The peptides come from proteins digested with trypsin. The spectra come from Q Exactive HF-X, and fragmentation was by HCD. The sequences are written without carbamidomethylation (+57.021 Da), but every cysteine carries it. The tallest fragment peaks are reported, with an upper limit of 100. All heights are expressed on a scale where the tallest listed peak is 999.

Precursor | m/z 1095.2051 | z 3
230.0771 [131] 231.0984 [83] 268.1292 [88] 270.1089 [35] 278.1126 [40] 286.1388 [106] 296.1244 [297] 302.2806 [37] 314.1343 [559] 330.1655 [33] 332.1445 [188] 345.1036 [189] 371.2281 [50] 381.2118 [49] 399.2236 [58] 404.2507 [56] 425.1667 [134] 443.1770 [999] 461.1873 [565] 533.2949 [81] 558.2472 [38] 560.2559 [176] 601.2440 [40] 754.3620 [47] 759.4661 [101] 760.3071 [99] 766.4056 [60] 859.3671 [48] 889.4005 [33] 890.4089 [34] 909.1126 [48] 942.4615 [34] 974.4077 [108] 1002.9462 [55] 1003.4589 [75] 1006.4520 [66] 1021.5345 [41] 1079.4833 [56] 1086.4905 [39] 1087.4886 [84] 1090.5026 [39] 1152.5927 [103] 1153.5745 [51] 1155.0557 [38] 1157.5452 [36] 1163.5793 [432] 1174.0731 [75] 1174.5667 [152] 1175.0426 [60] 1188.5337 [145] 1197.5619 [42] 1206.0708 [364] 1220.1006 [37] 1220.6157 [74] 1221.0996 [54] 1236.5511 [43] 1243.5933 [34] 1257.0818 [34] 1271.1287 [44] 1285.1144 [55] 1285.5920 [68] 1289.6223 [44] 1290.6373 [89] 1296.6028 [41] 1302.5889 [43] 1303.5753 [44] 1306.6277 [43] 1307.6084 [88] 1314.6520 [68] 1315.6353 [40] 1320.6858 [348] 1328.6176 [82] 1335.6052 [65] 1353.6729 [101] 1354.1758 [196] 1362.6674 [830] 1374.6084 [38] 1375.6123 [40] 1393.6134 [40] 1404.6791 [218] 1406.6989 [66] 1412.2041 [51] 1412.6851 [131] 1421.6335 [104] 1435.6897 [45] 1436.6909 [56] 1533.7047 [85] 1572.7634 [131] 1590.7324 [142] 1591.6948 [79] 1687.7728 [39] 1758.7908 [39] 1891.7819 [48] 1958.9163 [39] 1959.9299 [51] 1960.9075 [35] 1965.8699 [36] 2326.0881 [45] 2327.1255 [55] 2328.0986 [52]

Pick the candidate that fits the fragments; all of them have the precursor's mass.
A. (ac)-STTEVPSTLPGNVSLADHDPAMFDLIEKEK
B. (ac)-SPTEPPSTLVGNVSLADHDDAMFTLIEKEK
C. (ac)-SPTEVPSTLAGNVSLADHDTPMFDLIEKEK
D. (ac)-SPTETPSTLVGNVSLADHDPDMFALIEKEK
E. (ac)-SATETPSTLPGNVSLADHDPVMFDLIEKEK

(A)
Per candidate, the matched b and y ions number 18 for A, 4 for B, 4 for C, 11 for D and 4 for E.

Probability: 0.99
Assignments:
231.0984: b2
268.1292: int. PST-H2O
286.1388: int. PST
314.1343: b3-H2O
330.1655: int. TEV
332.1445: b3
371.2281: y6-H2O^2
399.2236: int. PSTL
404.2507: y3
443.1770: b4-H2O
461.1873: b4
533.2949: y4
560.2559: b5
759.4661: y6
1152.5927: y9
1155.0557: y21-NH3^2
1163.5793: y21^2
1220.1006: y22^2
1320.6858: y11
1353.6729: y25-H2O^2
1354.1758: y25-NH3^2
1362.6674: y25^2
1412.2041: y26^2
1412.6851: b14
1435.6897: y12
1436.6909: y12+i
1572.7634: y13
1687.7728: y14
1958.9163: y17
1959.9299: y17+i